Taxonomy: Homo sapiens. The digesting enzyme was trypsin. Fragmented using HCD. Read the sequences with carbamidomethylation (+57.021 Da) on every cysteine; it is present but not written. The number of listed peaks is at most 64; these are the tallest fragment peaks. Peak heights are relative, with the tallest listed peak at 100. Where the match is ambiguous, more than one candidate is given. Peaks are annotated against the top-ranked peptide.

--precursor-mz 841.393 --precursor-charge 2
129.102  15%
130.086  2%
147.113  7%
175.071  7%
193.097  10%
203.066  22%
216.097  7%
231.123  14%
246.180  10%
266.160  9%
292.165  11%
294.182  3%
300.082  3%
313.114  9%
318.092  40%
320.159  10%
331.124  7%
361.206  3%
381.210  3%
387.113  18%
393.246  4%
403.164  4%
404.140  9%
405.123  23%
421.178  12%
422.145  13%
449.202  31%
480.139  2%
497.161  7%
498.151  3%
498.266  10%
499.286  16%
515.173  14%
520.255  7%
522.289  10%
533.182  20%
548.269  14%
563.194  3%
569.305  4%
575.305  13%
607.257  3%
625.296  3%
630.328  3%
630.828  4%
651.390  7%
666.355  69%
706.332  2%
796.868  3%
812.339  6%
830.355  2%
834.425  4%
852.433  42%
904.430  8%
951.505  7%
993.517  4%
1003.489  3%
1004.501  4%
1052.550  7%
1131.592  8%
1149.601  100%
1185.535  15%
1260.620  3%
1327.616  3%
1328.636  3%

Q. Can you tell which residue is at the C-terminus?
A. K, that is, lysine.

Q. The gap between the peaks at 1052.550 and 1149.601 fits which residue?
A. A residue mass of 97.053, that of proline (P), matches the observed gap of 97.051.

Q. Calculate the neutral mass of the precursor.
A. The neutral mass is 1680.771 Da, from (m/z − 1.00728) × 2.

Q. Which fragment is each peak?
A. 147.113 y1, 246.180 y2, 361.206 y3, 498.266 y4, 569.305 y5, 666.355 y6, 852.433 y7, 951.505 y8, 1052.550 y9, 1149.601 y10, 575.305 y10++, 203.066 b2, 318.092 b3, 405.123 b4, 533.182 b5, 830.355 b8, 129.102 y1-H2O, 130.086 y1-NH3, 834.425 y7-H2O, 1131.592 y10-H2O, 630.328 y11-H2O++, 300.082 b3-H2O, 387.113 b4-H2O, 515.173 b5-H2O, 812.339 b8-H2O, 175.071 a2, 216.097 int SQ, 313.114 int DSQ-H2O, 331.124 int DSQ, 630.828 y11-H2O++ iso1

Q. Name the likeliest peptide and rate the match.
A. SDDSQPTVWPAHDVK, 99%

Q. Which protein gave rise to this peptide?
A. Transcription factor SPT20 homolog (SUPT20H, Q8NEM7), residues 320 to 334.

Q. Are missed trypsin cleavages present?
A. The peptide contains none.